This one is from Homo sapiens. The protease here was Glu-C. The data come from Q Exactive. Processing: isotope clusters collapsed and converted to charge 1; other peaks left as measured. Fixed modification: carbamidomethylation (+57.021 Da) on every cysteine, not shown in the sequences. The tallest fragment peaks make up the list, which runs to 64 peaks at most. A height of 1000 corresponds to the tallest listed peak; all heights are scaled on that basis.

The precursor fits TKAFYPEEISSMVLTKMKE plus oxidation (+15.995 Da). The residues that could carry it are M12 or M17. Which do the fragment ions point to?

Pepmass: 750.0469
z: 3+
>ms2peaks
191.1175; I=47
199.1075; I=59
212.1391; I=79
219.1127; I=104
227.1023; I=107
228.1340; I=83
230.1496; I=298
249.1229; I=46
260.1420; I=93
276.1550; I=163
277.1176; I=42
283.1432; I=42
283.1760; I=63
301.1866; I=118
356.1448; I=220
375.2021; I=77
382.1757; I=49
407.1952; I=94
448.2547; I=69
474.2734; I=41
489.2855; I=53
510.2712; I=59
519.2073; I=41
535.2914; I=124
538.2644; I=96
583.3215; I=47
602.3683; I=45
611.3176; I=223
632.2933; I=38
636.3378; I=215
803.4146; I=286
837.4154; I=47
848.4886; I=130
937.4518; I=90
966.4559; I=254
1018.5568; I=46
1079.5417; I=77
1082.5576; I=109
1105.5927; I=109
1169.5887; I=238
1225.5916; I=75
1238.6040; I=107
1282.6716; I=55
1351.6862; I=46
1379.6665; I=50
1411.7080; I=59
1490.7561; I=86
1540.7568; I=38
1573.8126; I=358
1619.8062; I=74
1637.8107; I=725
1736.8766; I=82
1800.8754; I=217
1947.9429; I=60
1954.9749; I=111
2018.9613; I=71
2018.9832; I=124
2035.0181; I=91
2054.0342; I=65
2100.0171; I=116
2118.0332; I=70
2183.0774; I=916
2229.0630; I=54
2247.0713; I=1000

M12 bears the modification, and the peptide is TKAFYPEEISSM[Oxidation]VLTKMKE. What is seen for y4 at 535.2914, y5 at 636.3378 and y7 at 848.4886 fits M12 and does not fit M17.

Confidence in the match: near certain
Fragment assignments:
y2 +KE: 276.1550
y3 +M: 407.1952
y4 +K: 535.2914
y5 +T: 636.3378
y7 +VL: 848.4886
y9 +SM[Oxidation]: 1082.5576
y10 +S: 1169.5887
y11 +I: 1282.6716
y12 +E: 1411.7080
y13 +E: 1540.7568
y14 +P: 1637.8107
y15 +Y: 1800.8754
y16 +F: 1947.9429
y17 +A: 2018.9832
b2 +TK: 230.1496
b3 +A: 301.1866
b4 +F: 448.2547
b5 +Y: 611.3176
b7 +PE: 837.4154
b8 +E: 966.4559
b9 +I: 1079.5417
y9-64: 1018.5568
y10-64: 1105.5927
y14-64: 1573.8126
y14-18: 1619.8062
y15-64: 1736.8766
b2-18: 212.1391
b3-18: 283.1760
b17-18: 1954.9749
a5: 583.3215
int(AF-28): 191.1175
int(PE-28): 199.1075
int(AF): 219.1127
int(PE): 227.1023
int(KM): 260.1420
int(PEE): 356.1448
int(AFY): 382.1757
int(LTKM): 474.2734
int(TKMK): 489.2855
int(KAFY): 510.2712
int(YPEE): 519.2073